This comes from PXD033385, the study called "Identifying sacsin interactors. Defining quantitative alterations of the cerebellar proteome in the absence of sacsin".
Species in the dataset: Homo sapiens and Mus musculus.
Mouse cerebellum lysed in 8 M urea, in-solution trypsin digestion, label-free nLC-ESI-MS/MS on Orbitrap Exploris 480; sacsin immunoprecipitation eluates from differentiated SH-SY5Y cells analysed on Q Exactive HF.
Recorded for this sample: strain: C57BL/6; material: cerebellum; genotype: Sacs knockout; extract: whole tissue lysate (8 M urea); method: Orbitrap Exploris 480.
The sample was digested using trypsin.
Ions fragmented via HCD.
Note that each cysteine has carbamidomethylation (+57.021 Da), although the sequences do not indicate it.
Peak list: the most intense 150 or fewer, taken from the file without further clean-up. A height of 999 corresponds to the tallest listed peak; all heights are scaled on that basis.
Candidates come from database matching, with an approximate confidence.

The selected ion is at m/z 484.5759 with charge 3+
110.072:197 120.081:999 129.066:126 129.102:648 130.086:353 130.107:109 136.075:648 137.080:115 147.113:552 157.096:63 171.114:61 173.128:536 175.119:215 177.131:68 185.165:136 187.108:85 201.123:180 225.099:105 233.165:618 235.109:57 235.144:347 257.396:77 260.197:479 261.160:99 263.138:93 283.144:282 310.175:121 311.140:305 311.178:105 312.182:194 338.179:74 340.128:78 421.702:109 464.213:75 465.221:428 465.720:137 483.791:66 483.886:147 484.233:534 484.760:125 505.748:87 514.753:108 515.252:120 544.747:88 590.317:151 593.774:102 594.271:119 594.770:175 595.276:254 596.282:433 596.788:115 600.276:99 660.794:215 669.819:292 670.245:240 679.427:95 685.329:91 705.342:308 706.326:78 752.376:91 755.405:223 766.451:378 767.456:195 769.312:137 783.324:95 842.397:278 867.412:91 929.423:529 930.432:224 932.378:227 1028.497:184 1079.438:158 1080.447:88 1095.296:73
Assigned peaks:
- imm. F, 120.08
- y1-H2O+, 129.10
- imm. Y, 136.08
- a2+, 233.17
- y1+, 147.11
- y8+, 929.42
- y2+, 260.20
- y10++, 596.28
- y8++, 465.22
- y1-NH3+, 130.09
- internal YV-CO, 235.14
- y6+, 705.34
- internal FY, 311.14
- y11++, 669.82
- internal FY-CO, 283.14
- y7+, 842.40
- y8+ iso1, 930.43
- imm. H, 110.07
- y9+, 1028.50
- y5+, 590.32
- y8++ iso1, 465.72
- y9++ iso1, 515.25
- imm. Y iso1, 137.08
- y10++ iso1, 596.79
- y7++, 421.70
- y1-H2O+ iso1, 130.11
- y9++, 514.75
- internal SH, 225.10
- b2+, 261.16
- internal YV, 263.14
- y9-H2O++, 505.75
- internal VS, 187.11
- internal SHD, 340.13
Peptide candidates: {"IFYVSHDSQDLK": "99%"}
Modified residues: none | Theoretical neutral mass: 1450.7092 Da | Mass error: -2.3 ppm | Backbone bonds with an ion: 9 of 11 | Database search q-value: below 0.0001 | Neutral mass: 1450.706 Da